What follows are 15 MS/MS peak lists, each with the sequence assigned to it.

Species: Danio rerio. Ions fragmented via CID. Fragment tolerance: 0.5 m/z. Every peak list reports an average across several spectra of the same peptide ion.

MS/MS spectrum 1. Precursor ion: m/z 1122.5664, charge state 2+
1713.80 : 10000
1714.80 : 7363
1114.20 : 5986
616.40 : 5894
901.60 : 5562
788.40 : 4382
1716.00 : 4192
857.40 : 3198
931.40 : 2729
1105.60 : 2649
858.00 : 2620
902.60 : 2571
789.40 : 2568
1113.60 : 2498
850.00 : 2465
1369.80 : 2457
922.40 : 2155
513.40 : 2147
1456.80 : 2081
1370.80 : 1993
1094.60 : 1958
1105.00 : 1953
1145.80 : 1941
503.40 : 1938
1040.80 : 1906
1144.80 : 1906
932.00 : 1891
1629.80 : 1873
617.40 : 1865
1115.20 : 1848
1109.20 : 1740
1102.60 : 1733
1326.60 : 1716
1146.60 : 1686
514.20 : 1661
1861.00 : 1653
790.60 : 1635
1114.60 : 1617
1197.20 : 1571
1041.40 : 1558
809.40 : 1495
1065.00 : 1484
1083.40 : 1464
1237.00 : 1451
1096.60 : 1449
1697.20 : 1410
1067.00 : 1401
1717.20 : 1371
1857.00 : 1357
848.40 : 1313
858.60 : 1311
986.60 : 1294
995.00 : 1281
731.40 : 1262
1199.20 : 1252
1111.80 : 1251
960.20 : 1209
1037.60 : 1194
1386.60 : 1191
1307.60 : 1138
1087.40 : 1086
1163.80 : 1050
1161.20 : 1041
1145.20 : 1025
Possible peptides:
#1 VGVGAFPTEQNNEIGDLLQSR - 0.99
Calculated monoisotopic mass: 2243.1182 Da
Marked peaks: 503.40 y4, 513.40 b6-H2O, 616.40 y5, 617.40 y5 isotope, 731.40 y6, 788.40 y7, 789.40 y7 isotope, 857.40 y15++, 901.60 y8, 902.60 y8 isotope, 986.60 b10, 995.00 y18++, 1083.40 b11-NH3, 1113.60 precursor-H2O++, 1144.80 y10, 1326.60 b13-NH3, 1386.60 y12, 1456.80 b14, 1713.80 y15, 1714.80 y15 isotope, 1861.00 y16

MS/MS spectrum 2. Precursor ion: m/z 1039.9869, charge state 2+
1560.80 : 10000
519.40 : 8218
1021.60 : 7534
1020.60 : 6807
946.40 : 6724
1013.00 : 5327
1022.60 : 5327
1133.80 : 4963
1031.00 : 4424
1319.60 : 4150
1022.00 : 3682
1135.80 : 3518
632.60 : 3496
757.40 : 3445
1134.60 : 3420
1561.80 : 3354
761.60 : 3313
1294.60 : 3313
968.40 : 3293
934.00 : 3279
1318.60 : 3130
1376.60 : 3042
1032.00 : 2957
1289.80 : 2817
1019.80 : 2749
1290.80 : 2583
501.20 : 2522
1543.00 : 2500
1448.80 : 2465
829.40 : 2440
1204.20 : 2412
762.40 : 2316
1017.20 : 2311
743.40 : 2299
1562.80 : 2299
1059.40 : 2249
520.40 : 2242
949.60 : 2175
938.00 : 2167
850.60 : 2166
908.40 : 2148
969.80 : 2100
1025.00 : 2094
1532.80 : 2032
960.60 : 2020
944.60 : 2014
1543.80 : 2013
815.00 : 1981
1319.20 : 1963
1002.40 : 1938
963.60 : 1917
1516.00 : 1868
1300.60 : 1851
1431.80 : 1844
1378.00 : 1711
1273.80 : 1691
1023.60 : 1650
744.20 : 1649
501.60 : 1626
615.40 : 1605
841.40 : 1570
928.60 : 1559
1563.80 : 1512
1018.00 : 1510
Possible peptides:
#1 TYDADHSGVIGSDELPGAFK - 0.99
Calculated monoisotopic mass: 2077.9593 Da
Marked peaks: 519.40 y5, 520.40 y5 isotope, 615.40 y6-NH3, 632.60 y6, 757.40 y15++, 761.60 y7, 815.00 y16++, 829.40 b8-H2O, 850.60 y17++, 928.60 b9-H2O, 946.40 b9, 963.60 y9, 1020.60 y10, 1031.00 precursor-H2O++, 1059.40 b10, 1133.80 y11, 1289.80 y13, 1290.80 y13 isotope, 1300.60 b13-H2O, 1318.60 b13, 1376.60 y14, 1560.80 b15, 1561.80 b15 isotope

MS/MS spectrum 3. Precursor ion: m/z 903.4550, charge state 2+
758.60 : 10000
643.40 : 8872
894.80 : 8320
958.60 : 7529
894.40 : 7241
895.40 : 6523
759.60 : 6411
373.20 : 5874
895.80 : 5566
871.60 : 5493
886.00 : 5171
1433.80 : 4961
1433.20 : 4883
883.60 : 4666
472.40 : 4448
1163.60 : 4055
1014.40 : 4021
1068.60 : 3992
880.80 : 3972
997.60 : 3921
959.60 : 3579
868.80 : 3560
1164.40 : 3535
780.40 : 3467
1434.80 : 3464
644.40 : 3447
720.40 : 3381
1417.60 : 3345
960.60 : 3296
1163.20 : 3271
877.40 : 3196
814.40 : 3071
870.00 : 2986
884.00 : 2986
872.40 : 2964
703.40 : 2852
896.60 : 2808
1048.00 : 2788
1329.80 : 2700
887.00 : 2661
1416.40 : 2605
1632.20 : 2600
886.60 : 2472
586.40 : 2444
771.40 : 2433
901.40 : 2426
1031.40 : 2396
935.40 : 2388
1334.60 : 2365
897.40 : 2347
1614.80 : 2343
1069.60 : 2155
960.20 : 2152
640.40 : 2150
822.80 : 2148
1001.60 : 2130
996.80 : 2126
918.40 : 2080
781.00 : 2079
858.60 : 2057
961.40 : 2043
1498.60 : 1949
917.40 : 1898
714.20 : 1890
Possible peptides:
#1 VFTENEQSLDGNVVVR - 0.99
Calculated monoisotopic mass: 1804.8955 Da
Marked peaks: 373.20 y3, 472.40 y4, 586.40 y5, 643.40 y6, 644.40 y6 isotope, 703.40 b6-NH3, 720.40 b6, 758.60 y7, 759.60 y7 isotope, 771.40 y14-H2O++, 780.40 y14++, 871.60 y8, 872.40 y8 isotope, 894.80 precursor-H2O++, 917.40 b8-H2O, 918.40 b8-NH3, 935.40 b8, 958.60 y9, 959.60 y9 isotope, 1031.40 b9-NH3, 1163.60 b10, 1164.40 b10 isotope, 1329.80 y12, 1334.60 b12, 1433.80 b13, 1434.80 b13 isotope, 1614.80 b15-NH3

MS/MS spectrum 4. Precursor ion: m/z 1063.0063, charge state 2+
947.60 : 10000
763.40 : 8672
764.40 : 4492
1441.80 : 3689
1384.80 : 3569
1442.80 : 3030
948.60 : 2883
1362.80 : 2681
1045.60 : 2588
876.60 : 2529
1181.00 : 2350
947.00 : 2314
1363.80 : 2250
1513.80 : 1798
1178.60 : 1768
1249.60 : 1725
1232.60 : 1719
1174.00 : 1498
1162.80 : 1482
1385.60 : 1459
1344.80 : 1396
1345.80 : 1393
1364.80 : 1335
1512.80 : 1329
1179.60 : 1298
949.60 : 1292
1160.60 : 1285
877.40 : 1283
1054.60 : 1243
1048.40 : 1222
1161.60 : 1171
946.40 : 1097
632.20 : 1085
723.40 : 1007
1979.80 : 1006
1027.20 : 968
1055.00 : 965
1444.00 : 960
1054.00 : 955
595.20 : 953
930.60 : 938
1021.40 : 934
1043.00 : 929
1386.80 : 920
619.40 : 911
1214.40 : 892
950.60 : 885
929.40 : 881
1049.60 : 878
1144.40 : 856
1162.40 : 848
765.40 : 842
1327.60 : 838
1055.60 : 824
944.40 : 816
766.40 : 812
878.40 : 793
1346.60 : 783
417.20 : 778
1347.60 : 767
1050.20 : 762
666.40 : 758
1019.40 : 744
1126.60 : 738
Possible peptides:
#1 SFC[+57.0215]SMAGPNLIAIGSSDAAQK - 0.99
Calculated monoisotopic mass: 2123.9980 Da
Marked peaks: 417.20 y4, 595.20 b5-H2O, 619.40 y6, 666.40 b6-H2O, 723.40 b7-H2O, 763.40 y8, 764.40 y8 isotope, 876.60 y9, 877.40 y9 isotope, 930.60 y10-NH3, 946.40 y19++, 947.60 y10, 948.60 y10 isotope, 1019.40 y20++, 1048.40 b10-NH3, 1049.60 b10-NH3 isotope, 1054.00 precursor-H2O++, 1160.60 b11-H2O, 1178.60 b11, 1179.60 b11 isotope, 1232.60 b12-NH3, 1249.60 b12, 1344.80 b13-H2O, 1345.80 b13-H2O isotope, 1362.80 b13, 1363.80 b13 isotope, 1384.80 y14, 1441.80 y15, 1442.80 y15 isotope, 1512.80 y16

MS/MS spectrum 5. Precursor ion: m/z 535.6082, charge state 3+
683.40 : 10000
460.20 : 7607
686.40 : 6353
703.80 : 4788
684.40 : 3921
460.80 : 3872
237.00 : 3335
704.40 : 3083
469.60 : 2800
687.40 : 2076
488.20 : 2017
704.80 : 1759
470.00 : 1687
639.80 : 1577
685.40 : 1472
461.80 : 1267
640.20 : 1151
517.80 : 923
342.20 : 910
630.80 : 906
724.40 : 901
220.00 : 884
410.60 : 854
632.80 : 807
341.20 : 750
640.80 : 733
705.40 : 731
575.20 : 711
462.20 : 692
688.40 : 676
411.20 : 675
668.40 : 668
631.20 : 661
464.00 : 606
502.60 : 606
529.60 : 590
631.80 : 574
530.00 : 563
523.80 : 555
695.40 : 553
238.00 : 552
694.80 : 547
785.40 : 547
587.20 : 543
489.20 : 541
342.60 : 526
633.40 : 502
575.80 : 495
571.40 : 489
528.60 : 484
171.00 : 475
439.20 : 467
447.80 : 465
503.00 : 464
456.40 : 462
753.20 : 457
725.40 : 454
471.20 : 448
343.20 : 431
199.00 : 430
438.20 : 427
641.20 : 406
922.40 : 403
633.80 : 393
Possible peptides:
#1 VVKEDDVHPMNPPK - 0.99
Calculated monoisotopic mass: 1603.8028 Da
Marked peaks: 341.20 y3, 342.20 y6++, 410.60 y7++, 456.40 b4, 460.20 y8++, 469.60 y12+++, 517.80 y9++, 571.40 b5, 630.80 y11-H2O++, 632.80 b11++, 639.80 y11++, 668.40 b6-H2O, 683.40 y6, 684.40 y6 isotope, 686.40 b6, 687.40 b6 isotope, 703.80 y12++, 785.40 b7, 922.40 b8

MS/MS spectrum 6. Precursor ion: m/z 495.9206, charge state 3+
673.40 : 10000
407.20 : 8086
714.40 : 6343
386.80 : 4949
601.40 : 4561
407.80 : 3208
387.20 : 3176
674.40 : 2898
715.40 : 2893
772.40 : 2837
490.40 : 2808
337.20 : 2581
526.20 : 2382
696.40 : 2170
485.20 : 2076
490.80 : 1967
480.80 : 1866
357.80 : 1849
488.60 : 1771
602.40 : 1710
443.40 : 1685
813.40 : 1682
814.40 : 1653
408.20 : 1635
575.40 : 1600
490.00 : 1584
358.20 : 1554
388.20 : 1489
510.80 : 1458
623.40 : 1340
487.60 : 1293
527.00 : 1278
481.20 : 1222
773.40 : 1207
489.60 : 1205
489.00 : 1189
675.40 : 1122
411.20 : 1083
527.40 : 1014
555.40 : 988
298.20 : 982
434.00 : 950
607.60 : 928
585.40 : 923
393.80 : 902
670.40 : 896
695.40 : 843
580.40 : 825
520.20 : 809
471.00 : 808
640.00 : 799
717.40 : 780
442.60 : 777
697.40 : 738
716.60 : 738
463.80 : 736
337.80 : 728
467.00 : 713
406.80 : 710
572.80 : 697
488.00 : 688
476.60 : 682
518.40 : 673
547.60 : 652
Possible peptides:
#1 TPTSDVLVFDYTK - 0.99
Calculated monoisotopic mass: 1484.7399 Da
Marked peaks: 357.80 b7++, 386.80 y6++, 387.20 b4, 407.20 b8++, 411.20 y3, 443.40 y7++, 480.80 b9++, 526.20 y4, 601.40 b6, 602.40 b6 isotope, 670.40 b12++, 673.40 y5, 674.40 y5 isotope, 714.40 b7, 715.40 b7 isotope, 772.40 y6, 773.40 y6 isotope, 813.40 b8

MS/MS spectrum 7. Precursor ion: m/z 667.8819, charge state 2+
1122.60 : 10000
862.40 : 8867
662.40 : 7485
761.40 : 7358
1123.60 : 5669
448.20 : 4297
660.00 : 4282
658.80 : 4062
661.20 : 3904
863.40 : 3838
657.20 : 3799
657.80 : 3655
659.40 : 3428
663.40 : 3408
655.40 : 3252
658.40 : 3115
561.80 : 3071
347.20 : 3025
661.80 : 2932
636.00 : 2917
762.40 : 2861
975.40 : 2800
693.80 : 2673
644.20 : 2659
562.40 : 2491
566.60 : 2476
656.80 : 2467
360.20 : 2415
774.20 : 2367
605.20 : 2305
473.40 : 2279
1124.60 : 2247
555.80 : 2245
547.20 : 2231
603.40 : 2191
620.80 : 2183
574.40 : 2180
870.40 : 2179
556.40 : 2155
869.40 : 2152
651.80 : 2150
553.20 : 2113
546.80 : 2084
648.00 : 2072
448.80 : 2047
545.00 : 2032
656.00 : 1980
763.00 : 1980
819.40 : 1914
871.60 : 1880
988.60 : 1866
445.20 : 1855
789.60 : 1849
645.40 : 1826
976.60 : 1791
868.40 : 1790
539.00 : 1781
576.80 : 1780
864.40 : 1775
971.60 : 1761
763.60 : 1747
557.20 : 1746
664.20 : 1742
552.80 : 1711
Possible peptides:
#1 VIFITVDVTAEK - 0.99
Calculated monoisotopic mass: 1333.7493 Da
Marked peaks: 347.20 y3, 360.20 b3, 448.20 y4, 473.40 b4, 547.20 y5, 556.40 b5-H2O, 561.80 y10++, 574.40 b5, 655.40 b6-H2O, 658.80 precursor-H2O++, 662.40 y6, 663.40 y6 isotope, 761.40 y7, 762.40 y7 isotope, 862.40 y8, 863.40 y8 isotope, 975.40 y9, 976.60 y9 isotope, 988.60 b9, 1122.60 y10, 1123.60 y10 isotope

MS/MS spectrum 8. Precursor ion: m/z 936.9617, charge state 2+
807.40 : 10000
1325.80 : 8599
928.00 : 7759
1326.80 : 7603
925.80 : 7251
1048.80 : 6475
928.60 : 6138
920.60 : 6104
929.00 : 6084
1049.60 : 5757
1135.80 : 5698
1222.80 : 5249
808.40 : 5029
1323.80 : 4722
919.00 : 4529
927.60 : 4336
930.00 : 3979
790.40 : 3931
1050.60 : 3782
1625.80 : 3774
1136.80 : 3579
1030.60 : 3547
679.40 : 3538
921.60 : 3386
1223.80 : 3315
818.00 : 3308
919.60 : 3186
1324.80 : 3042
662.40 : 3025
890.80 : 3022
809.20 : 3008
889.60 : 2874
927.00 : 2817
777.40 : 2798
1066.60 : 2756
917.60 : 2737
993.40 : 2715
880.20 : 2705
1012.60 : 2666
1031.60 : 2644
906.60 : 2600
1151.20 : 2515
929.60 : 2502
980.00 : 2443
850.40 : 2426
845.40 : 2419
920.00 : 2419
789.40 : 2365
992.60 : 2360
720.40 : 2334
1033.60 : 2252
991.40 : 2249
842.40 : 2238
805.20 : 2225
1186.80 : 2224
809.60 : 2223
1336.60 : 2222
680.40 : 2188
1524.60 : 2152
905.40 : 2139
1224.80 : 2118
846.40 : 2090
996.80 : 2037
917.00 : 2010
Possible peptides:
#1 YWSLTSSGAIQC[+57.0215]SALTK - 0.99
Calculated monoisotopic mass: 1871.9087 Da
Marked peaks: 679.40 y6, 720.40 b6-H2O, 807.40 y7, 808.40 y7 isotope, 920.60 y8, 921.60 y8 isotope, 928.00 precursor-H2O++, 991.40 y9, 1048.80 y10, 1066.60 b10, 1135.80 y11, 1136.80 y11 isotope, 1222.80 y12, 1223.80 y12 isotope, 1323.80 y13, 1324.80 y13 isotope, 1336.60 b12-H2O, 1625.80 b15

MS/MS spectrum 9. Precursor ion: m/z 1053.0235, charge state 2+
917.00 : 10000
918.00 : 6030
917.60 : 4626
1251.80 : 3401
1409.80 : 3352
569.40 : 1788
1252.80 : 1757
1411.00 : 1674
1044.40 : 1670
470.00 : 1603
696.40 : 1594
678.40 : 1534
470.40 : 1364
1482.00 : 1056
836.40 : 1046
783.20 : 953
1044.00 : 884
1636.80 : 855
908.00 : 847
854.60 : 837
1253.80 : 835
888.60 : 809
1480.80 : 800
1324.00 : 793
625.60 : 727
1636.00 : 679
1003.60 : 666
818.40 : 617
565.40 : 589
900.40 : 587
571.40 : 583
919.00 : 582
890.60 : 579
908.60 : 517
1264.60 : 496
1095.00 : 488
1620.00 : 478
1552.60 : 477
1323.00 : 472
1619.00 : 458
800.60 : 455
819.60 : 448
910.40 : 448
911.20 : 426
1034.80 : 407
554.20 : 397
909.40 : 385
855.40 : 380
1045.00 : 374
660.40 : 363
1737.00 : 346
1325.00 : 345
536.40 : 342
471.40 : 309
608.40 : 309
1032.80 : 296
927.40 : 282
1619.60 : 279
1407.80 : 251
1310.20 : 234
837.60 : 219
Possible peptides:
#1 SGGAPPSAASAPVEEVEVPEPK - 0.90
Calculated monoisotopic mass: 2104.0324 Da
Marked peaks: 470.40 y4, 471.40 y4 isotope, 536.40 b7-H2O, 554.20 b7, 569.40 y5, 678.40 b9-H2O, 696.40 b9, 783.20 b10, 836.40 b11-H2O, 837.60 b11-H2O isotope, 854.60 b11, 855.40 b11 isotope, 908.00 y18-H2O++, 917.00 y18++, 1044.40 precursor-H2O++, 1251.80 y11, 1252.80 y11 isotope, 1407.80 b16, 1409.80 y13, 1411.00 y13 isotope, 1480.80 y14, 1636.00 b18, 1636.80 b18 isotope

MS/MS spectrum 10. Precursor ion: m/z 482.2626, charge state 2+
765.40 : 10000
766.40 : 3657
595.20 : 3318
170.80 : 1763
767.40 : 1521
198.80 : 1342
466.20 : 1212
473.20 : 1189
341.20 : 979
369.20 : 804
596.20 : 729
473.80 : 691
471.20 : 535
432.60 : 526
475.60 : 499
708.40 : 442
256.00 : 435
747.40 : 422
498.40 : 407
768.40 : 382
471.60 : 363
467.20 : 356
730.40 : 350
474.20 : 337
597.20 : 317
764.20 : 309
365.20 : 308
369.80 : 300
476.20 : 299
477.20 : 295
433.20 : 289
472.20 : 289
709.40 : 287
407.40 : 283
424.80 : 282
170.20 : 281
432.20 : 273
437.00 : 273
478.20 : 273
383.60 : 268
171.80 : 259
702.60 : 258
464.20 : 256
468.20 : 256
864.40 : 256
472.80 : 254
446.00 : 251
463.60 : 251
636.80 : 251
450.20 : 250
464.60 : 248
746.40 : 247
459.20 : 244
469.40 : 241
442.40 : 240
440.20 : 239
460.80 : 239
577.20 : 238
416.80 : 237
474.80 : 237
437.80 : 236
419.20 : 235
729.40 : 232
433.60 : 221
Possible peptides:
#1 VVGLETM[+15.9949]AK - 0.99
Calculated monoisotopic mass: 962.5107 Da
Marked peaks: 198.80 b2, 256.00 b3, 341.20 a4, 365.20 y3, 369.20 b4, 466.20 y4, 467.20 y4 isotope, 473.20 precursor-H2O++, 498.40 b5, 577.20 y5-H2O, 595.20 y5, 596.20 y5 isotope, 708.40 y6, 746.40 b7, 747.40 y7-H2O, 765.40 y7, 766.40 y7 isotope, 864.40 y8

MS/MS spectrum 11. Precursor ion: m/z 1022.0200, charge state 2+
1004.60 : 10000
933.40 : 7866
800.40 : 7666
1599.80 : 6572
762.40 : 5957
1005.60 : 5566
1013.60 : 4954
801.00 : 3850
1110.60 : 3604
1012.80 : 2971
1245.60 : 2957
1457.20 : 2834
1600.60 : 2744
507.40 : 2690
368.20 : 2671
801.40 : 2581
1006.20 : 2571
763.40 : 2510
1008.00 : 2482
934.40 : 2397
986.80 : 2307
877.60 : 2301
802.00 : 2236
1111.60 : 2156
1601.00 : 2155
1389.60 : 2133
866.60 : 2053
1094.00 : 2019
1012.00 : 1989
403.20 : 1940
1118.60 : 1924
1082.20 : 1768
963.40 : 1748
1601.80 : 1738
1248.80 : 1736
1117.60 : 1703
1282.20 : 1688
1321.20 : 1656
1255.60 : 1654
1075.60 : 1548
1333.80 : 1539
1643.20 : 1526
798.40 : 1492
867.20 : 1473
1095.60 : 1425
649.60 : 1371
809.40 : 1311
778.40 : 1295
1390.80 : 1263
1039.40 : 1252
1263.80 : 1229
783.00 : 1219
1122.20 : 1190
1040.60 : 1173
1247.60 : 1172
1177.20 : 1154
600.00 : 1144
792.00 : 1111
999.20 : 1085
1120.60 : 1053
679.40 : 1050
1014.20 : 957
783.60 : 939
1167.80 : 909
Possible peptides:
#1 VNVMPLGSGAIAGNPFDIDR - 0.90
Calculated monoisotopic mass: 2042.0255 Da
Marked peaks: 403.20 y3, 762.40 y6, 763.40 y6 isotope, 798.40 b8, 800.40 y16++, 933.40 y8, 934.40 y8 isotope, 1004.60 y9, 1005.60 y9 isotope, 1110.60 b12, 1111.60 b12 isotope, 1117.60 y10, 1245.60 y12, 1389.60 y14, 1599.80 y16

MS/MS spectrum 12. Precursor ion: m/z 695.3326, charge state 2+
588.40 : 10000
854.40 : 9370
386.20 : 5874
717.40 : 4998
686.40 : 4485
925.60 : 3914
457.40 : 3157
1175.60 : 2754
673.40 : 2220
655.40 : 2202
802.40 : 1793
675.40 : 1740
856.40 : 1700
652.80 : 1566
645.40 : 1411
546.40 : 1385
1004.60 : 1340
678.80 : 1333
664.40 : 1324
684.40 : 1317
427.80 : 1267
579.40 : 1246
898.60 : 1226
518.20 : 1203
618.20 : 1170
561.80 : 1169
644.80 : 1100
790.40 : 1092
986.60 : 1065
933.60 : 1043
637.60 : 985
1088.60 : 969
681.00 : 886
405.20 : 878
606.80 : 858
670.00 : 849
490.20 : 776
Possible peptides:
#1 TISYAHEMAGPGR - 0.99
Calculated monoisotopic mass: 1388.6507 Da
Marked peaks: 386.20 y4, 427.80 y8++, 457.40 y5, 518.20 b5-H2O, 588.40 y6, 644.80 y12++, 655.40 b6-H2O, 673.40 b6, 686.40 precursor-H2O++, 717.40 y7, 802.40 b7, 854.40 y8, 925.60 y9, 933.60 b8, 986.60 b9-H2O, 1004.60 b9, 1088.60 y10, 1175.60 y11

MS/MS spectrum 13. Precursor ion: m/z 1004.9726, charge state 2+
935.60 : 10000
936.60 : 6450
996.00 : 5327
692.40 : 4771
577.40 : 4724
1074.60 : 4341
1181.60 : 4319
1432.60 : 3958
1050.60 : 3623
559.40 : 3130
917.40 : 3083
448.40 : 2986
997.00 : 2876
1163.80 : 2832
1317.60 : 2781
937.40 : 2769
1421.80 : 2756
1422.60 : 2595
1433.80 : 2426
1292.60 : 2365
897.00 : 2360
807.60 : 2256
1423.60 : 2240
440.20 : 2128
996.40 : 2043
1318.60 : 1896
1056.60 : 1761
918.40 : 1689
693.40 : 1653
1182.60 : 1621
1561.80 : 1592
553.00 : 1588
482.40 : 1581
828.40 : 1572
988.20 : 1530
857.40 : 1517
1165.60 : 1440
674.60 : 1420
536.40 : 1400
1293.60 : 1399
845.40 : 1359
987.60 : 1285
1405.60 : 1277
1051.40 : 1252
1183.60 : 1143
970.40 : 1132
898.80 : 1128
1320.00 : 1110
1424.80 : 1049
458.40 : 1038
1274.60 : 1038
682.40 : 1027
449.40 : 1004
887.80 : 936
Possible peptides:
#1 SLQEIQEMDKDDESLTK - 0.99
Calculated monoisotopic mass: 2007.9307 Da
Marked peaks: 440.20 b4-H2O, 448.40 y4, 449.40 y4 isotope, 458.40 b4, 559.40 y5-H2O, 577.40 y5, 682.40 b6-NH3, 692.40 y6, 693.40 y6 isotope, 807.60 y7, 828.40 b7, 935.60 y8, 936.60 y8 isotope, 996.00 precursor-H2O++, 1050.60 y9, 1051.40 y9 isotope, 1056.60 b9-H2O, 1074.60 b9, 1181.60 y10, 1182.60 y10 isotope, 1317.60 b11, 1318.60 b11 isotope, 1432.60 b12, 1561.80 b13

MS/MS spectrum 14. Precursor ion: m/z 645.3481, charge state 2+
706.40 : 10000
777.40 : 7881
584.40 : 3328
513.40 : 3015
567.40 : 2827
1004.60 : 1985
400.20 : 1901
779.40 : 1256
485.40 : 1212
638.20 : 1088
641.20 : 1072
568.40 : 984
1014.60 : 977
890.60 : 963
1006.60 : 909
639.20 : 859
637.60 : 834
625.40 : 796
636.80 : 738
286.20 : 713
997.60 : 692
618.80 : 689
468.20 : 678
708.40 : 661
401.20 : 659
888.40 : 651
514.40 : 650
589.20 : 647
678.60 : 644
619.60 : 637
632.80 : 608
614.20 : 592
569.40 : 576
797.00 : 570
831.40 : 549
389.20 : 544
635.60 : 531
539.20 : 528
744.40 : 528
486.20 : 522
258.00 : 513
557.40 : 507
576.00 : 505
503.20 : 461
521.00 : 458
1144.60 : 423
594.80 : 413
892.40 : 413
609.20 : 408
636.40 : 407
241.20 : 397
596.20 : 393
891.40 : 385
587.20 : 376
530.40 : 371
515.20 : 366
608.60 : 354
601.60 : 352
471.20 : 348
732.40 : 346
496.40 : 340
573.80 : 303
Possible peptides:
#1 VWNIAGPYIEK - 0.99
Calculated monoisotopic mass: 1288.6816 Da
Marked peaks: 286.20 b2, 400.20 b3, 401.20 b3 isotope, 485.40 a4, 496.40 b4-NH3, 513.40 b4, 514.40 b4 isotope, 567.40 b5-NH3, 568.40 b5-NH3 isotope, 584.40 b5, 706.40 y6, 777.40 y7, 890.60 y8, 891.40 y8 isotope, 997.60 b9-NH3, 1004.60 y9, 1014.60 b9

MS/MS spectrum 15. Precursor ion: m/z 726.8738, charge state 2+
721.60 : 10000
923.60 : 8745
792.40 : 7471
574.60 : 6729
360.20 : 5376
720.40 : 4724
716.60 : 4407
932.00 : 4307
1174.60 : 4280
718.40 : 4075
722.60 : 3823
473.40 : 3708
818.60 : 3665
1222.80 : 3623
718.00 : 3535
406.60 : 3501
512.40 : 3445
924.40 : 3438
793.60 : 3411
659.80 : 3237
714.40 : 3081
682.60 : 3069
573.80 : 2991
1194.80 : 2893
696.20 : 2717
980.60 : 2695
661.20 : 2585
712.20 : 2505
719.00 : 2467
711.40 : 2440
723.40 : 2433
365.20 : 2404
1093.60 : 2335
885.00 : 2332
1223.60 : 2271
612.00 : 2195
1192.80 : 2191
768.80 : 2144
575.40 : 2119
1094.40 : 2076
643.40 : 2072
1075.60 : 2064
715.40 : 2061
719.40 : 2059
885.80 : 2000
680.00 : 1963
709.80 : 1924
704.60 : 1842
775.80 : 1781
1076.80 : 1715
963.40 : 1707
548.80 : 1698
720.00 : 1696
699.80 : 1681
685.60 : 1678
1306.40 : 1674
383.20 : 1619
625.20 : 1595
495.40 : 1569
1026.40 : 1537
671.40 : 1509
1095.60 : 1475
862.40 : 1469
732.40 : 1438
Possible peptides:
#1 TEEGLMAFTLVNK - 0.99
Calculated monoisotopic mass: 1451.7330 Da
Marked peaks: 360.20 b3 or y3, 473.40 y4, 512.40 b5-H2O, 574.60 y5, 575.40 y5 isotope, 612.00 y11++, 643.40 b6-H2O, 661.20 b6, 714.40 b7-H2O, 718.00 precursor-H2O++, 721.60 y6, 722.60 y6 isotope, 732.40 b7, 792.40 y7, 793.60 y7 isotope, 923.60 y8, 924.40 y8 isotope, 980.60 b9, 1075.60 b10-H2O or y10-H2O, 1093.60 y10 or b10, 1174.60 b11-H2O, 1192.80 b11, 1222.80 y11